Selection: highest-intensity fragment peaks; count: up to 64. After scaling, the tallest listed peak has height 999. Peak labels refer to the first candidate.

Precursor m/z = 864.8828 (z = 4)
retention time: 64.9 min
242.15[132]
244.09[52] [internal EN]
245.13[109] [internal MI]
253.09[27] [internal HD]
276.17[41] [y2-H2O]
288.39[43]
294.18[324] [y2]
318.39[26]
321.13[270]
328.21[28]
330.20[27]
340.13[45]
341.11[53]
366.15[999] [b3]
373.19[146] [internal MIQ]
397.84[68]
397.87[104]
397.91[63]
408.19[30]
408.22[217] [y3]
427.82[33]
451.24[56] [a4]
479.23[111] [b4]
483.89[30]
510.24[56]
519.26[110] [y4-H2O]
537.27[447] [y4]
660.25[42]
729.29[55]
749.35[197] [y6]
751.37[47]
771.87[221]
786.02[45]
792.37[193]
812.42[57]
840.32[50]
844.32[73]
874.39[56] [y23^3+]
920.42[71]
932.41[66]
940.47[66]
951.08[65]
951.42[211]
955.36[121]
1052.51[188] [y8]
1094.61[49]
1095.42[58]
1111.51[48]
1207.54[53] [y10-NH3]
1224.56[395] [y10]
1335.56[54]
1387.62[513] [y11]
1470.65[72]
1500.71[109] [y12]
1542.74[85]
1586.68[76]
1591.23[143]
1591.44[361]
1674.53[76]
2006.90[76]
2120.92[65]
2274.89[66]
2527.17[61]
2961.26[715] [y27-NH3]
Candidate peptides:
1) SFMIQGGDFTNHDGTGGFSIYGDRFPDENFK 90%
Mods: none | Elemental formula: C154H214N40O50S | Calculated monoisotopic mass: 3455.5153 Da | Share of listed intensity explained: 57% | Order not fixed by the main ion series: S1-M3, Q5-D8, F9-S19, G22-D23, R24-F25, P26-D27, F30-K31
Likely interfering peptide: LIANEGVDQIPPWELQSLC[+57.0215]QER/3 at m/z 865.77, with y6 792.37, b8 812.42, y7 920.42, b9 940.47, y12 1542.74

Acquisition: Sample origin: Schistosoma mansoni. Sample conditions: material: esophageal fragment; time: adult, 45 days after mouse infection. Proteolysis was carried out with trypsin.